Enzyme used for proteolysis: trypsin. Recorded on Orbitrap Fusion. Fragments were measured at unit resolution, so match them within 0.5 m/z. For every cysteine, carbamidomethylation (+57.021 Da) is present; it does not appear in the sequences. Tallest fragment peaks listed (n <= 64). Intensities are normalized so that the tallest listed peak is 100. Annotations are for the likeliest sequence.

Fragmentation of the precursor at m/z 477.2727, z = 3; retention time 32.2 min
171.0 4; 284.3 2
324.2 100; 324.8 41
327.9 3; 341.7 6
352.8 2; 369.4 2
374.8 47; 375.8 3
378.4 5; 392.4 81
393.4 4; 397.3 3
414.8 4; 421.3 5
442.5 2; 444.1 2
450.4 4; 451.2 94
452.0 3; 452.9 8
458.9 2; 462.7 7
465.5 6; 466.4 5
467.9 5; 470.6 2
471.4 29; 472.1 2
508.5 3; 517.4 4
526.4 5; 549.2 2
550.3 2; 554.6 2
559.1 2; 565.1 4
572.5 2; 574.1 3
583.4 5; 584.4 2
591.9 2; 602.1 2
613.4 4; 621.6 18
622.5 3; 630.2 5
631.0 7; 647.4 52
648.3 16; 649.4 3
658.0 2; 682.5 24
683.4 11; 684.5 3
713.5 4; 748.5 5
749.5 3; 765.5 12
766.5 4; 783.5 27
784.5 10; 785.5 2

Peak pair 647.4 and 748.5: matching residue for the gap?
gap=101.1; residue=threonine (T); residue mass=101.0

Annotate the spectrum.
421.3 = y(3) | 550.3 = y(4) | 647.4 = y(5) | 324.2 = y(5)²⁺ | 748.5 = y(6) | 374.8 = y(6)²⁺ | 452.9 = y(8)²⁺ | 517.4 = y(9)²⁺ | 284.3 = b(3) | 397.3 = b(4) | 526.4 = b(5) | 583.4 = b(6) | 682.5 = b(7) | 341.7 = b(7)²⁺ | 783.5 = b(8) | 392.4 = b(8)²⁺ | 621.6 = y(11)-H2O²⁺ | 765.5 = b(8)-H2O | 471.4 = precursor-H2O³⁺ | 584.4 = b(6) isotope | 648.3 = y(5) isotope | 683.4 = b(7) isotope | 749.5 = y(6) isotope | 766.5 = b(8)-H2O isotope | 784.5 = b(8) isotope

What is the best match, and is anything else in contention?
VALIEGVTPEFVR - firm